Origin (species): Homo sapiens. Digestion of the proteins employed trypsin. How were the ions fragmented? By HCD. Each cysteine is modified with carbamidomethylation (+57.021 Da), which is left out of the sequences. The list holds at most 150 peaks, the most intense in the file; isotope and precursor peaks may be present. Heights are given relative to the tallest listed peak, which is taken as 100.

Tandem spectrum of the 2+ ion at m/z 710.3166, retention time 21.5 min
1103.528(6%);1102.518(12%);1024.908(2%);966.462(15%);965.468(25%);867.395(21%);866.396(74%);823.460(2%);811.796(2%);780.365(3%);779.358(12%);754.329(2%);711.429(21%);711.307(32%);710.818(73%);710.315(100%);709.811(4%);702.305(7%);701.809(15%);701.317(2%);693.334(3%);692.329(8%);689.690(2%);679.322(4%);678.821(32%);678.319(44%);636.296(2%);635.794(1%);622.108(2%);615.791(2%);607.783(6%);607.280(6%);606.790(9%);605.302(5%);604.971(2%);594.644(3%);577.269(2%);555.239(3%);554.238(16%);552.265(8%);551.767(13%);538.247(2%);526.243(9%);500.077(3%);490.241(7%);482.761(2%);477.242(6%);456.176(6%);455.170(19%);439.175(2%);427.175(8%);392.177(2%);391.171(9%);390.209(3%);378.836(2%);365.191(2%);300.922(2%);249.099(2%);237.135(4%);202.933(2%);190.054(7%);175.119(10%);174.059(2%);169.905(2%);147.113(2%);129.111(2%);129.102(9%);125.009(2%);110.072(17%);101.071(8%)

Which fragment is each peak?
y1 175.119, y3 390.209, y4 477.242, y5 605.302, y6 692.329, y7 779.358, y8 866.396, y9 965.468, y10 1102.518, y10^2 551.767, y11^2 615.791, b1 190.054, b3 455.170, b4 554.238, y11-H2O^2 606.790, y11-NH3^2 607.280, b3-CH4SO 391.171, b4-CH4SO 490.241, b5-CH4SO 577.269, a3 427.175, a4 526.243, precursor-CH4SO^2 678.319, precursor-H2O^2 701.317, precursor-NH3^2 701.809, precursor^2 710.315, int HV 237.135, int QHV 365.191, Imm-Q 101.071, Imm-H 110.072, b3-CH4SO+i 392.177, b3+i 456.176, y10^2+i 552.265, b4+i 555.239, y11-NH3^2+i 607.783, precursor-CH4SO^2+i 678.821, precursor-CH4SO^2+2i 679.322, y6+i 693.334, precursor-NH3^2+i 702.305, precursor^2+i 710.818, y7+i 780.365, y8+i 867.395, y10+i 1103.528

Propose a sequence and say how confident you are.
(ac)-M(ox)QHVSSSQSSQR - 99%